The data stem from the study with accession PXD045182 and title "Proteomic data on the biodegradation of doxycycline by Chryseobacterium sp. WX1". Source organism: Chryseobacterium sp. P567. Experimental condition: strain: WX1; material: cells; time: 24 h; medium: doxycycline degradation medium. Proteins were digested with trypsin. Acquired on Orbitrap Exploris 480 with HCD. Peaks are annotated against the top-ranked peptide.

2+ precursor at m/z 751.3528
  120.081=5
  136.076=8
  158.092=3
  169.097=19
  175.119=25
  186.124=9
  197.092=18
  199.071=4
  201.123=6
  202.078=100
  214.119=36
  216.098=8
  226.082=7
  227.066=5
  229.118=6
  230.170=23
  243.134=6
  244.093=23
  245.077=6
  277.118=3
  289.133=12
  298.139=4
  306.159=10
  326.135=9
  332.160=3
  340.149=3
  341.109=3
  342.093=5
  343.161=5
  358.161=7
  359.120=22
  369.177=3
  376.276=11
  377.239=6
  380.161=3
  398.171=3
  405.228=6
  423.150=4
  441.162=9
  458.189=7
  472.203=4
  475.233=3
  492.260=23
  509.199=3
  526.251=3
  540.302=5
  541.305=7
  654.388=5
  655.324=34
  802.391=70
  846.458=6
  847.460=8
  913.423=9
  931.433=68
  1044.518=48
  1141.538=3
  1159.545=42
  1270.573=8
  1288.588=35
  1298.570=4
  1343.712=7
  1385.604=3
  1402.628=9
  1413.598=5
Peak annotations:
y(1)+	175.119
y(2)+	306.159
y(3)+	405.228
y(4)+	492.260
y(5)+	655.324
y(6)+	802.391
y(7)+	931.433
y(8)+	1044.518
y(9)+	1159.545
y(10)+	1288.588
y(11)+	1402.628
b(2)+	214.119
b(3)+	343.161
b(4)+	458.189
y(1)-NH3+	158.092
y(2)-NH3+	289.133
y(4)-NH3+	475.233
y(7)-H2O+	913.423
y(9)-H2O+	1141.538
y(10)-H2O+	1270.573
y(11)-NH3+	1385.604
b(2)-NH3+	197.092
b(3)-NH3+	326.135
b(4)-NH3+	441.162
a(2)+	186.124
internal-DL-CO	201.123
internal-NE-CO	216.098
internal-NE-H2O	226.082
internal-ED-H2O	227.066
internal-DL	229.118
internal-LE	243.134
internal-NE	244.093
internal-ED	245.077
internal-EF	277.118
internal-EDL-H2O	340.149
internal-NED-H2O	341.109
internal-EDL	358.161
internal-NED	359.120
internal-FYS-H2O	380.161
internal-FYS	398.171
internal-NEDL	472.203
imm(F)	120.081
imm(Y)	136.076
Proposed peptides:
- VNEDLEFYSVMR (0.99)
Modifications: none
Elemental formula: C66H100N16O22S
Calculated monoisotopic mass: 1500.6919 Da
Mass error: -0.6 ppm
Intensity explained: 73%
Bonds covered: 11 of 11
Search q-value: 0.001